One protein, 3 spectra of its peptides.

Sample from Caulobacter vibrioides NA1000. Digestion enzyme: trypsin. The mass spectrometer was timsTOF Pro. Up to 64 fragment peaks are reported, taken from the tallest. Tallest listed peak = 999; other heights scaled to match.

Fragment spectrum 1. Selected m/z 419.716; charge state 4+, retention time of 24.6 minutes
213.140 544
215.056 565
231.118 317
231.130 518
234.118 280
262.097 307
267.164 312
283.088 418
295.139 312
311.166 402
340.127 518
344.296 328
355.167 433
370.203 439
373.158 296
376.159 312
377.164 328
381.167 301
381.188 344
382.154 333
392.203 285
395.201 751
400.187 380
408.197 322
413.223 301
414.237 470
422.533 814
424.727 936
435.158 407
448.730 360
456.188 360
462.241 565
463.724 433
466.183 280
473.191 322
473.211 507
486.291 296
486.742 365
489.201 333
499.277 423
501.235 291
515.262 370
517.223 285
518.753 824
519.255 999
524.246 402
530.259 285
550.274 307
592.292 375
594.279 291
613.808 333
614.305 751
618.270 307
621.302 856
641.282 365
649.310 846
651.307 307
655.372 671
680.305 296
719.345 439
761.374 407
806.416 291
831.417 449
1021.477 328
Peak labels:
- y3 +GYR, 395.201
- y4 +E, 524.246
- y5 +P, 621.302
- y7^2 +AR, 424.727
- y9^2 +GM, 518.753
- y10^2 +F, 592.292
- y11^2 +N, 649.310
- y7-NH3, 831.417
- y9^2 isotope, 519.255
Rank 1: LKHNFGMARPEGYR
Certainty: 99%

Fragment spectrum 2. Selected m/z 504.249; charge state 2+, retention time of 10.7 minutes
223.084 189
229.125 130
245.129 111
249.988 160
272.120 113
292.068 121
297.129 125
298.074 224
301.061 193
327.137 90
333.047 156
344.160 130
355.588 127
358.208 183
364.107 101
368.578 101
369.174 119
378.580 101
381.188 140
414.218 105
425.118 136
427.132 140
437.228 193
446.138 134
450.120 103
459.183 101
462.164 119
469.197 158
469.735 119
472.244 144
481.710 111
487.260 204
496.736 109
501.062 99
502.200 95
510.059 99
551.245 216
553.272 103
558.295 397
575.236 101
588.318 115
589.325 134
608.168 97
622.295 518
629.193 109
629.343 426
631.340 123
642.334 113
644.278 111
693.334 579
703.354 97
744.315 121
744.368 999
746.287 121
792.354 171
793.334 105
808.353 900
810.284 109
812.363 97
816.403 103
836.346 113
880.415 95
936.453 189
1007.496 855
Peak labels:
- y5, 622.295
- y6 +A, 693.334
- y7 +D, 808.353
- y8 +K, 936.453
- b5^2, 229.125
- b6 +T, 558.295
- y4-CH4SO, 487.260
- b4-NH3, 369.174
- precursor, 1007.496
Rank 1: AKDAATQM(ox)R
Certainty: 99%

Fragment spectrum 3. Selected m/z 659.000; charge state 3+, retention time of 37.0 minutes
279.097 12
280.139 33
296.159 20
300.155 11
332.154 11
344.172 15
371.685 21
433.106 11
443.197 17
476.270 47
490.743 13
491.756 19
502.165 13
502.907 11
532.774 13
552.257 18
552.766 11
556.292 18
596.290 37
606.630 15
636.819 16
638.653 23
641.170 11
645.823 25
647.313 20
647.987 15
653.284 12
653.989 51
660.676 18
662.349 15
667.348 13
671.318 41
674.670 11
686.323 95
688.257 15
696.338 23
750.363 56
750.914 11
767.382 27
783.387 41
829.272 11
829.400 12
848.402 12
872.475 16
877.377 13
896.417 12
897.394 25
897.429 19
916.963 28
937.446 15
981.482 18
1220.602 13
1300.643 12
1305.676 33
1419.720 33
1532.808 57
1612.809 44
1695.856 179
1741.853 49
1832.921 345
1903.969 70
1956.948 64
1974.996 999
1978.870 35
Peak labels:
- y4, 476.270
- y8, 872.475
- y12, 1419.720
- y13 +L, 1532.808
- y14 +Y, 1695.856
- y15 +H, 1832.921
- y15^2, 916.963
- y16 +A, 1903.969
- b3 +AAH, 280.139
- b4 +Y, 443.197
- b5 +L, 556.292
- b6 +D, 671.318
- b9^2 +FER, 552.257
- b13^2, 750.363
- b14 +L, 1612.809
- b15 +E, 1741.853
- precursor, 1974.996
- internal IAD, 300.155
Rank 1: AAHYLDFERPIADLESK
Certainty: 99%
Probable second peptide in the scan: VM(ox)RPGEPPTVEAAEAMFK, charge 3, m/z 659.32; its peaks: y6 696.338, b7 783.387, y8 896.417, b9 981.482

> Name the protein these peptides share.
Acetyl-coenzyme A carboxylase carboxyl transferase subunit alpha (accA, B8H2N7).

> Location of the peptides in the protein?
AAHYLDFERPIADLESK (2-18), LKHNFGMARPEGYR (126-139), AKDAATQMR (242-250).

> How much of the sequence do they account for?
Of the 320 residues in the protein, the peptides cover 40, or 12%.